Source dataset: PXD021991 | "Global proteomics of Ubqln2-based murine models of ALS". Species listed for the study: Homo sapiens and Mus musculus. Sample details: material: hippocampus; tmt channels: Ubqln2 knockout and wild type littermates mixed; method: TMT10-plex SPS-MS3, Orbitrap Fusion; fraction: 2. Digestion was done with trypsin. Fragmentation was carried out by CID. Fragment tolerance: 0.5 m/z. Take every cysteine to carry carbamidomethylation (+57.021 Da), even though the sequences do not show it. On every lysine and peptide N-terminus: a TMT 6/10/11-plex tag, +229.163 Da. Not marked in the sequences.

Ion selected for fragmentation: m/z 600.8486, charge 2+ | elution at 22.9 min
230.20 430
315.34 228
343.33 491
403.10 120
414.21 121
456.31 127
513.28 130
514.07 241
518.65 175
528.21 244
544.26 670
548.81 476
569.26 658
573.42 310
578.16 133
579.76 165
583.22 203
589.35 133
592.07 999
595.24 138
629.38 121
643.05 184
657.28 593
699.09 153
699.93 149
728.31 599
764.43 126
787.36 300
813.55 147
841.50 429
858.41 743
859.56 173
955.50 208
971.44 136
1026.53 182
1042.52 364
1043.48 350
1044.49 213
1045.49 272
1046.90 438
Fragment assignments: 315.34 [a1], 343.33 [b1], 414.21 [b2], 528.21 [b3], 544.26 [y5], 592.07 [precursor-H2O^2], 629.38 [a4], 657.28 [b4], 728.31 [b5], 787.36 [y7], 841.50 [b6], 858.41 [y8], 859.56 [y8 M+1], 955.50 [b7], 1026.53 [b8]
Match: IANEAINAR (firm)
Modifications: only the fixed ones
Elemental formula: C48[13C]4H90N15[15N]O16
Monoisotopic mass: 1199.6825 Da
Mass error: +0.1 ppm
Share of listed intensity explained: 51%
Cleavages seen: 8 of 8
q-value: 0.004
Protein's organism: Mus musculus
Precursor neutral mass: 1199.683 Da